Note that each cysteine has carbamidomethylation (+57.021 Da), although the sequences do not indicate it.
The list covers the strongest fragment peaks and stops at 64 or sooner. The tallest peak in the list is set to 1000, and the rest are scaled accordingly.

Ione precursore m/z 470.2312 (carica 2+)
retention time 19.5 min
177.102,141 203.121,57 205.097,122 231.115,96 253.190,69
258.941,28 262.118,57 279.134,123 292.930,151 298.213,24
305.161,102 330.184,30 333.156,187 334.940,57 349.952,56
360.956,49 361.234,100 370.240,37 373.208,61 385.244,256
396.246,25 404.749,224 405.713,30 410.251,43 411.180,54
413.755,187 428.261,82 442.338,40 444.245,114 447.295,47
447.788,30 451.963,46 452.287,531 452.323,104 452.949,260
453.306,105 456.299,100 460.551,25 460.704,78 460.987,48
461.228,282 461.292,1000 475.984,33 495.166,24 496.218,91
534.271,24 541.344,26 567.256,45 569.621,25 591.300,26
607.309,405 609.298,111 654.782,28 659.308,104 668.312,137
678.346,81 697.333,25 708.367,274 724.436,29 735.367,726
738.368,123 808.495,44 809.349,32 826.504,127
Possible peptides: {"GFGAYAPEK": 0.99}
Modified residues: none
Elemental formula: C44H62N10O13
Calculated monoisotopic mass: 938.4498 Da
Precursor mass error: -2.1 ppm
Explained intensity: 31%
Bonds covered: 5 of 8
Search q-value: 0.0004
From protein: Beta-ketoacyl-[acyl-carrier-protein] synthase III (fabH, P68795)
Residues: 7-15
Protein's organism: Staphylococcus aureus
Order not fixed by the main ion series: G1-F2, P7-K9
Assignments: 373.208 y3 | 444.245 y4 | 607.309 y5 | 678.346 y6 | 735.367 y7 | 205.097 b2 | 262.118 b3 | 333.156 b4 | 496.218 b5 | 567.256 b6 | 177.102 a2 | 305.161 a4 | 461.228 parent-H2O++

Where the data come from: The sample was prepared from Staphylococcus aureus. Enzyme used for proteolysis: trypsin. Tandem mass spectra were obtained on LTQ Orbitrap by means of CID fragmentation.